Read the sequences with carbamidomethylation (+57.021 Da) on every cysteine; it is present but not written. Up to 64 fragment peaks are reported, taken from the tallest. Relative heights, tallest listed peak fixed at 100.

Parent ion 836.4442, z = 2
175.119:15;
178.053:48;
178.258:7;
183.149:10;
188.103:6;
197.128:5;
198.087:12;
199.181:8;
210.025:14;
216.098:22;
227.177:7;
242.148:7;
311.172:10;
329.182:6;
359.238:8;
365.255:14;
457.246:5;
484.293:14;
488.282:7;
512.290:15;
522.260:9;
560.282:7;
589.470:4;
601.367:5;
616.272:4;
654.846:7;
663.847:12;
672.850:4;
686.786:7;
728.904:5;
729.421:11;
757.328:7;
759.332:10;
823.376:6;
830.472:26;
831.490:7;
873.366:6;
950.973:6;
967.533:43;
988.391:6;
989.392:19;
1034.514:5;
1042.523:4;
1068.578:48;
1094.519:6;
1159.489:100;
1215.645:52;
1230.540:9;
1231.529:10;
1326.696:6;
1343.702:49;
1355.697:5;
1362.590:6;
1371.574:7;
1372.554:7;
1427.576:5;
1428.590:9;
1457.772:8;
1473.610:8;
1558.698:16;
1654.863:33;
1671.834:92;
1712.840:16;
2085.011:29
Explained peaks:
y1	175.119
y3	359.238
y4	488.282
y5	601.367
y6	729.421
y7	830.472
y8	967.533
y9	1068.578
y10	1215.645
y11	1343.702
y12++	728.904
b2	216.098
b3	329.182
b4	457.246
y11-NH3	1326.696
y11-NH3++	663.847
b2-H2O	198.087
b3-H2O	311.172
a2	188.103
Top hit: NTIQFTHTQIEAIR, 0.99
Elemental formula: C73H118N22O23
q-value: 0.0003
Protein match: RNA helicase aquarius (Aqr, Q8CFQ3)

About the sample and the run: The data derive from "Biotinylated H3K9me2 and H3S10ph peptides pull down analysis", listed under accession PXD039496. The origin of the sample is Mus musculus. Conditions of this sample: strain: EGFP-SSC cell line; material: spermatogonial stem cell lysate; treatment: H3S10ph peptide bait; time: 48 h differentiation co-culture; extract: biotin-streptavidin peptide pull-down, on-bead digest. The proteins were cleaved with trypsin. The instrument used was Orbitrap Fusion Lumos. Fragments with a clear isotope pattern were recalculated as singly charged ions.